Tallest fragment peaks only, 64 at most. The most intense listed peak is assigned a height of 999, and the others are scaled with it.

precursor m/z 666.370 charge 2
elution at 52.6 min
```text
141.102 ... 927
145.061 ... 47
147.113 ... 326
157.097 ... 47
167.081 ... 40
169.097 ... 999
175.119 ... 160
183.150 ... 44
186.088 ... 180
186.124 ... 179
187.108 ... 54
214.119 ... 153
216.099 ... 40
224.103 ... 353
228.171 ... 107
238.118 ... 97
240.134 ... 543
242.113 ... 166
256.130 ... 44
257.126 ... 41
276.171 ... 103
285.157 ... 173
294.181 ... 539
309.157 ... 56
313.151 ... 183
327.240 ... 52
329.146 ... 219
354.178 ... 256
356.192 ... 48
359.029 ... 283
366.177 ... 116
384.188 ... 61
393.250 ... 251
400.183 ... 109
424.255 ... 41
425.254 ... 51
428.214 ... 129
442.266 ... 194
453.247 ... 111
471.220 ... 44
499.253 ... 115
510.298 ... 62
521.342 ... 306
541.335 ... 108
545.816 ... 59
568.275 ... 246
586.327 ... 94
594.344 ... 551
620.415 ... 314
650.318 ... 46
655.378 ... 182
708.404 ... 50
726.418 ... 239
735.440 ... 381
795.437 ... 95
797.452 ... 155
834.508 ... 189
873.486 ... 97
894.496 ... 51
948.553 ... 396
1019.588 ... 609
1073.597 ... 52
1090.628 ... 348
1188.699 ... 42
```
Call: GSPAANVDVKVFK, very strong, 99%
Mods: none
Elemental formula: C60H98N16O18
Intensity explained: 81%
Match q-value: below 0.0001
Observed mass: 1330.725 Da
Marked peaks:
ion	m/z
PA-CO internal	141.102
b2	145.061
y1	147.113
PA internal	169.097
AN internal	186.088
a3	214.119
b3-H2O	224.103
VK internal	228.171
SPA-H2O internal	238.118
PAA internal	240.134
b3	242.113
SPA internal	256.130
AAN internal	257.126
y2-H2O	276.171
a4	285.157
y2	294.181
b4	313.151
VKV internal	327.240
NVD internal	329.146
PAAN internal	354.178
a5	356.192
b5-H2O	366.177
b5	384.188
y3	393.250
ANVD internal	400.183
NVDV internal	428.214
VDVK internal	442.266
PAANV internal	453.247
y9^2+	510.298
y4	521.342
y10^2+	545.816
PAANVD internal	568.275
y11^2+	594.344
y5	620.415
y6	735.440
y7	834.508
y8	948.553
y9	1019.588
y10-NH3	1073.597
y10	1090.628

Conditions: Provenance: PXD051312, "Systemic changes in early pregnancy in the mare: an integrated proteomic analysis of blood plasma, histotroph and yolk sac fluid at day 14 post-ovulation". Source species: Equus caballus. Protein cleavage by trypsin. The data were collected using HCD fragmentation.